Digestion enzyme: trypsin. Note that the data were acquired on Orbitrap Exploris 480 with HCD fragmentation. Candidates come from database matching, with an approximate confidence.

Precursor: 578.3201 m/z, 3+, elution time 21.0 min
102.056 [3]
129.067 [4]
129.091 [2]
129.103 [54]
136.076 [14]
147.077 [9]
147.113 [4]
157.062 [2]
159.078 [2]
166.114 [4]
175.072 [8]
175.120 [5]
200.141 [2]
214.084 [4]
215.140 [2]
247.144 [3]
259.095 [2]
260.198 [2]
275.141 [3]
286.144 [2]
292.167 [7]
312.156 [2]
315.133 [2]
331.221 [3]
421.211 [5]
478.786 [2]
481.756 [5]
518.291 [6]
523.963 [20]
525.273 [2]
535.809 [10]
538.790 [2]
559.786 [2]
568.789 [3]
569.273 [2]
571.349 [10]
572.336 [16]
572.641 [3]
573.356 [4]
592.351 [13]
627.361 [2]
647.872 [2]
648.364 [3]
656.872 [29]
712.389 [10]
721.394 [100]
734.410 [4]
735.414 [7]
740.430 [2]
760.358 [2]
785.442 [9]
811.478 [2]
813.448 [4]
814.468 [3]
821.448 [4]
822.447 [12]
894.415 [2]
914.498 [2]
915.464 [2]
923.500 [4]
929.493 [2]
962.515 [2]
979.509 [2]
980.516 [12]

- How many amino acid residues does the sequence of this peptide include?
  It has 15 residues.

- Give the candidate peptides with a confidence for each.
  1. YKEEINGAALALERR (almost certain)

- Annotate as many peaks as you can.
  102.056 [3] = imm. E
129.067 [4] = int. GA
129.091 [2] = unassigned
129.103 [54] = unassigned
136.076 [14] = imm. Y
147.077 [9] = unassigned
147.113 [4] = unassigned
157.062 [2] = unassigned
159.078 [2] = unassigned
166.114 [4] = y2^2
175.072 [8] = unassigned
175.120 [5] = y1
200.141 [2] = unassigned
214.084 [4] = unassigned
215.140 [2] = unassigned
247.144 [3] = unassigned
259.095 [2] = int. EE
260.198 [2] = unassigned
275.141 [3] = b2-NH3
286.144 [2] = unassigned
292.167 [7] = b2
312.156 [2] = unassigned
315.133 [2] = unassigned
331.221 [3] = y2
421.211 [5] = b3
478.786 [2] = y9^2
481.756 [5] = unassigned
518.291 [6] = unassigned
523.963 [20] = y14^3
525.273 [2] = unassigned
535.809 [10] = y10^2
538.790 [2] = unassigned
559.786 [2] = unassigned
568.789 [3] = unassigned
569.273 [2] = unassigned
571.349 [10] = unassigned
572.336 [16] = unassigned
572.641 [3] = prec-NH3^3
573.356 [4] = unassigned
592.351 [13] = y11^2
627.361 [2] = y5-NH3
647.872 [2] = y12-H2O^2
648.364 [3] = y12-NH3^2
656.872 [29] = y12^2
712.389 [10] = y13-H2O^2
721.394 [100] = y13^2
734.410 [4] = unassigned
735.414 [7] = unassigned
740.430 [2] = unassigned
760.358 [2] = b6-NH3
785.442 [9] = y14^2
811.478 [2] = y7-NH3
813.448 [4] = unassigned
814.468 [3] = unassigned
821.448 [4] = unassigned
822.447 [12] = unassigned
894.415 [2] = unassigned
914.498 [2] = unassigned
915.464 [2] = unassigned
923.500 [4] = unassigned
929.493 [2] = unassigned
962.515 [2] = unassigned
979.509 [2] = unassigned
980.516 [12] = unassigned
Probably co-isolated: SSGTSYPDVLK, 2+, precursor 577.29. Ions: 147.11 [y1], 175.07 [b2], 260.20 [y2], 571.35 [y5], 734.41 [y6], 821.45 [y7], 979.51 [y9]